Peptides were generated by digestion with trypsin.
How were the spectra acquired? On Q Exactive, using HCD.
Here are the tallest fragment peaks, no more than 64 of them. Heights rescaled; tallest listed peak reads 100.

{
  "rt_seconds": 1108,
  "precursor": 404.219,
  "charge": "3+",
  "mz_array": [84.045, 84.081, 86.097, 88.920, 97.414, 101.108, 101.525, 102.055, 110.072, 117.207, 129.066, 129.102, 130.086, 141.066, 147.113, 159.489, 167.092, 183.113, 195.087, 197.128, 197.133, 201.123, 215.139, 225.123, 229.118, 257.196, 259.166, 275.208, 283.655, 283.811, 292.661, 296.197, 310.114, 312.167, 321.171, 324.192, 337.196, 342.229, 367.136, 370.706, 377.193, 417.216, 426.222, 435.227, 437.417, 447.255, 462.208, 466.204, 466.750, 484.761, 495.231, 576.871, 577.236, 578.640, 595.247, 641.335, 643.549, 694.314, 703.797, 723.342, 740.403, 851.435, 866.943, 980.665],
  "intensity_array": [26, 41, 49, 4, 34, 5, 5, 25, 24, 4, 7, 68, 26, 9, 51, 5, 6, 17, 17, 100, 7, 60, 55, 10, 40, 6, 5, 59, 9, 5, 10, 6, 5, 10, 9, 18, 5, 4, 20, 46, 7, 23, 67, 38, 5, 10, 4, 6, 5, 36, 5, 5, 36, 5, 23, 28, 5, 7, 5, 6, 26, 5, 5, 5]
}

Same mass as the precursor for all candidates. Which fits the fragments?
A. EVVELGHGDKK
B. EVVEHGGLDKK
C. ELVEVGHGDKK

The answer is ELVEVGHGDKK, option C. Count of matched b and y ions: 7 for A, 3 for B and 10 for C.

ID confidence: high, 99%
Fragment ions: Imm-E-H2O 84.045, Imm-K-NH3 84.081, Imm-L/I 86.097, Imm-K 101.108, a1 102.055, Imm-H 110.072, y1-H2O 129.102, y1-NH3 130.086, y1 147.113, internal GH-CO 167.092, internal GH 195.087, internal VE-CO 201.123, a2 215.139, b2-H2O 225.123, internal VE 229.118, y2-H2O 257.196, y2 275.208, y5-H2O++ 283.655, y5++ 292.661, internal HGD 310.114, y6-H2O++ 312.167, y6++ 321.171, b3-H2O 324.192, internal GHGD 367.136, y7++ 370.706, y8-H2O++ 426.222, y8++ 435.227, y4 447.255, y9++ 484.761, y6 641.335, y7 740.403, y8-H2O 851.435